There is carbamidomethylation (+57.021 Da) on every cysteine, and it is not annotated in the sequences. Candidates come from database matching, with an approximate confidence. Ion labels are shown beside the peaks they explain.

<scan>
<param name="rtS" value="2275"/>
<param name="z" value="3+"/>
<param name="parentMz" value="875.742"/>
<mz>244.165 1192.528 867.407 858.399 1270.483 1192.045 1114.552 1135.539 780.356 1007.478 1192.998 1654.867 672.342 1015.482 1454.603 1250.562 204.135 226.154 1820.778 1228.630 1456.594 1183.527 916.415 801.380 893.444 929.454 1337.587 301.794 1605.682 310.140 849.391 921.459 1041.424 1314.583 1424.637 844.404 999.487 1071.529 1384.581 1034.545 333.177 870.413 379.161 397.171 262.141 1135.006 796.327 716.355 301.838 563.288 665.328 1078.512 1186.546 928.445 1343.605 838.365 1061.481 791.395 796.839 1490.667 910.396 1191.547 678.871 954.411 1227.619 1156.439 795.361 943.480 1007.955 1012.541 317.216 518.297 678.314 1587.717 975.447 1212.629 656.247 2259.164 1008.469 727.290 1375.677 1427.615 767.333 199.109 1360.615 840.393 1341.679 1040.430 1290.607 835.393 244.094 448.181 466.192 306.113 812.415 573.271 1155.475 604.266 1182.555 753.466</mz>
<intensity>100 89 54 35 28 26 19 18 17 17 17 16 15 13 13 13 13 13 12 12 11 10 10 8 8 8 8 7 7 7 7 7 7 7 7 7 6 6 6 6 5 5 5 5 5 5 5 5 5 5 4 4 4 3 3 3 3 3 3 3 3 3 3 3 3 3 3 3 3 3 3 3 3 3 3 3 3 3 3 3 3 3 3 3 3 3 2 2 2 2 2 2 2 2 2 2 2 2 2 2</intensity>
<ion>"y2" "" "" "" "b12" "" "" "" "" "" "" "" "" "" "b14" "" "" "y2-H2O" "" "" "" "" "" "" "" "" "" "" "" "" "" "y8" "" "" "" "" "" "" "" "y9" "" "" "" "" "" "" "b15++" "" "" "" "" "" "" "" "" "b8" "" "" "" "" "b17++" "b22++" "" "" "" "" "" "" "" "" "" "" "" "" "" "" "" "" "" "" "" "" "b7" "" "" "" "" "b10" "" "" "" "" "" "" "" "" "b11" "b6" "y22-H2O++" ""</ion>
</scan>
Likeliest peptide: RSEGSSYASDDDIAHLDKTAFDPK
Certainty: 0.90
Calculated mass: 2624.1991 Da
Matched intensity: 22%
Bonds covered: 11 of 23
Protein match: Uncharacterized protein (SMACR_03887, A0A8S8ZSC4)
Location: 66-89
Neutral mass: 2624.204 Da
Order not shown by the fragments: R1-S6, S9-D10, I13-A14, K18-D22, P23-K24

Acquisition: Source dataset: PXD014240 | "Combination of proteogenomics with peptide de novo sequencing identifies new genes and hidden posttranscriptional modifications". Organism(s): Sordaria macrospora. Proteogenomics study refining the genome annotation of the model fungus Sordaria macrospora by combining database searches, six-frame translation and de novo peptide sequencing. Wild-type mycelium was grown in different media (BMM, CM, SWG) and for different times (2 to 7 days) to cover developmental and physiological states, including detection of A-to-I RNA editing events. Recorded for this sample: strain: R19027 (wild type); genotype: wild type; genome: PRJNA391581; material: mycelium; time: 7 days; medium: BMM liquid medium; method: trypsin digestion, pH 8. Enzyme used for proteolysis: trypsin.